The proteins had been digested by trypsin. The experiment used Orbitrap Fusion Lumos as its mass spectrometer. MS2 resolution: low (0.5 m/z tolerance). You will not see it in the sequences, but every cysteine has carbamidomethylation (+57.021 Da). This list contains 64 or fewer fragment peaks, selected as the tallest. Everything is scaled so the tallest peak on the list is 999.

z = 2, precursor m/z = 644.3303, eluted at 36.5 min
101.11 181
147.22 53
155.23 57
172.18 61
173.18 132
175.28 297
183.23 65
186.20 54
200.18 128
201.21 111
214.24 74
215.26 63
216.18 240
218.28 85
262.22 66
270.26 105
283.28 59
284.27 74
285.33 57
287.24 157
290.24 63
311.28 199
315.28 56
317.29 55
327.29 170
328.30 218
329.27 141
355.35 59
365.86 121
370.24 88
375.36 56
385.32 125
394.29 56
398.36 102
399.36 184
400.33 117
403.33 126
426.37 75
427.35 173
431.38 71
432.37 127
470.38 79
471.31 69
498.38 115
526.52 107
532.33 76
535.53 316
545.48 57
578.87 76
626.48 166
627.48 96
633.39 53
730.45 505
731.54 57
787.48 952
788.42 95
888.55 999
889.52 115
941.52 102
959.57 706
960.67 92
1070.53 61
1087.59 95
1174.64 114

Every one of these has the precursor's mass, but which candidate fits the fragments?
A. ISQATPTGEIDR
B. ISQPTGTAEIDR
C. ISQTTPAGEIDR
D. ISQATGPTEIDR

Answer D: ISQATGPTEIDR.

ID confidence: almost certain, 99%
Assigned peaks:
  175.28 y1 +R
  290.24 y2 +D
  403.33 y3 +I
  532.33 y4 +E
  633.39 y5 +T
  730.45 y6 +P
  365.86 y6++
  787.48 y7 +G
  394.29 y7++
  888.55 y8 +T
  959.57 y9 +A
  1087.59 y10 +Q
  1174.64 y11 +S
  201.21 b2 +IS
  329.27 b3 +Q
  400.33 b4 +A
  941.52 y9-H2O
  1070.53 y10-NH3
  535.53 y10-H2O++
  578.87 y11-H2O++
  183.23 b2-H2O
  311.28 b3-H2O
  173.18 a2
  385.32 y3-H2O or y7-H2O++
  731.54 y6 isotope
  788.42 y7 isotope
  889.52 y8 isotope
  960.67 y9 isotope